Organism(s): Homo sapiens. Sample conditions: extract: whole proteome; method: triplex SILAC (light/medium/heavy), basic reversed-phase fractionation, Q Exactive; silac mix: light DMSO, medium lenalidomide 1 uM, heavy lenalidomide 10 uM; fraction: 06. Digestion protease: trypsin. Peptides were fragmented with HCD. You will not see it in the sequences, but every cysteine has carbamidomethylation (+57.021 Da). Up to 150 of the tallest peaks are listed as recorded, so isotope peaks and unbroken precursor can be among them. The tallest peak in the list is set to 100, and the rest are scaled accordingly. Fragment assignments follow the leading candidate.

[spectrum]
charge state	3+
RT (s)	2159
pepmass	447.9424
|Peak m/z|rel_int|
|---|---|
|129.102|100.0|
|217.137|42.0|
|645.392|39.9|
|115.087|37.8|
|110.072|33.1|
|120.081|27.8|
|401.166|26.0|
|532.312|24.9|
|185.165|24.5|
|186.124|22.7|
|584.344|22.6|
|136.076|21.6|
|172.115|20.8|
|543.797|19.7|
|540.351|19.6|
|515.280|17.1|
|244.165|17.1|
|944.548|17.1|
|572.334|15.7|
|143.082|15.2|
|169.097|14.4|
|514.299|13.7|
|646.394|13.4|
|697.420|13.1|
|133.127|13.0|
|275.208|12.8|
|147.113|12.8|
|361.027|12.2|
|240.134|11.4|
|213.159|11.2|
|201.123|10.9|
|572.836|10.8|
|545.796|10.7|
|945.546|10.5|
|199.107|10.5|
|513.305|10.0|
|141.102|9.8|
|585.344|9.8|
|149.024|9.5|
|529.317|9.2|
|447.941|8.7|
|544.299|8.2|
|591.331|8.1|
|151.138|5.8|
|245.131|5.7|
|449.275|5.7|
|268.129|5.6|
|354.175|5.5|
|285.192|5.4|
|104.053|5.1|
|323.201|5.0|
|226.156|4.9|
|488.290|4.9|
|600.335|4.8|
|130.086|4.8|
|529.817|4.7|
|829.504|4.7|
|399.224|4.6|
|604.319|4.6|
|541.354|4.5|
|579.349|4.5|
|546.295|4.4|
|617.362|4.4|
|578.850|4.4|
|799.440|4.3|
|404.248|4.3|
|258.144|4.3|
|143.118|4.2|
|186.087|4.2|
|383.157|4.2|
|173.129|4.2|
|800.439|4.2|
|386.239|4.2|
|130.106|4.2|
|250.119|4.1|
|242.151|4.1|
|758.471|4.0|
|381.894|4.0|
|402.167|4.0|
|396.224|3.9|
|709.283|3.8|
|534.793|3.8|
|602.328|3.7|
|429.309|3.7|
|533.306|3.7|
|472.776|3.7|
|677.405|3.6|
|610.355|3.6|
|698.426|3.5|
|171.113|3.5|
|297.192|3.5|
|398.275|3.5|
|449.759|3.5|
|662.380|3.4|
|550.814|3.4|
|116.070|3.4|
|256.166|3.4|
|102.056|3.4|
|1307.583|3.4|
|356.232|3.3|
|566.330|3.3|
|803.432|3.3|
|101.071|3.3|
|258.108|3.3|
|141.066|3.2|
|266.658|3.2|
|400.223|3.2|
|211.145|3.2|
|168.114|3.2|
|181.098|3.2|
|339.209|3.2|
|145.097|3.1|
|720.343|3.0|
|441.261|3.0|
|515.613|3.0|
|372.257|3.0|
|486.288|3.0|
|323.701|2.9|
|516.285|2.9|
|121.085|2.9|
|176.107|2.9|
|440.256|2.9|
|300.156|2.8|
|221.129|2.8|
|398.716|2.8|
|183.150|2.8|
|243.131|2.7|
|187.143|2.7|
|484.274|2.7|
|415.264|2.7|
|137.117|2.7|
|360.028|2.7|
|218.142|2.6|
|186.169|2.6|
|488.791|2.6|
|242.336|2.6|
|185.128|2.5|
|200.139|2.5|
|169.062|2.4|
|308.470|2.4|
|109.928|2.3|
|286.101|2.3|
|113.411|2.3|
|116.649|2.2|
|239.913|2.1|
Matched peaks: 101.07 -> imm(Q), 102.06 -> imm(E), 129.10 -> y(1)-H2O+, 130.09 -> y(1)-NH3+, 130.11 -> y(1)-H2O+ isotope, 147.11 -> y(1)+, 168.11 -> b(2)-H2O+, 169.10 -> b(2)-NH3+, 186.12 -> b(2)+, 258.14 -> y(4)-NH3++, 266.66 -> y(4)++, 275.21 -> y(2)+, 285.19 -> b(3)+, 300.16 -> LDA internal, 323.20 -> y(5)++, 323.70 -> y(5)++ isotope, 386.24 -> y(3)-H2O+, 398.28 -> b(4)+, 399.22 -> VLDA internal, 404.25 -> y(3)+, 415.26 -> y(7)++, 447.94 -> parent+++, 472.78 -> y(8)++, 484.27 -> IIQE internal, 513.31 -> b(5)+, 514.30 -> y(4)-H2O+, 515.28 -> y(4)-NH3+, 516.29 -> y(4)-NH3+ isotope, 529.32 -> y(9)++, 529.82 -> y(9)++ isotope, 532.31 -> y(4)+, 566.33 -> b(6)-H2O+, 578.85 -> y(10)++, 579.35 -> y(10)++ isotope, 584.34 -> b(6)+, 585.34 -> b(6)+ isotope, 645.39 -> y(5)+, 646.39 -> y(5)+ isotope, 697.42 -> b(7)+, 698.43 -> b(7)+ isotope, 758.47 -> y(6)+, 829.50 -> y(7)+, 944.55 -> y(8)+, 945.55 -> y(8)+ isotope
Ranked matches:
- GKVLDAIIQEKK (confidence 99%)
Modifications: none | Chemical formula: C60H108N16O18 | Calculated monoisotopic mass: 1340.8028 Da | Error: +1.9 ppm | Bond coverage: 10 of 11 | Organism: Homo sapiens | Neutral mass: 1340.805 Da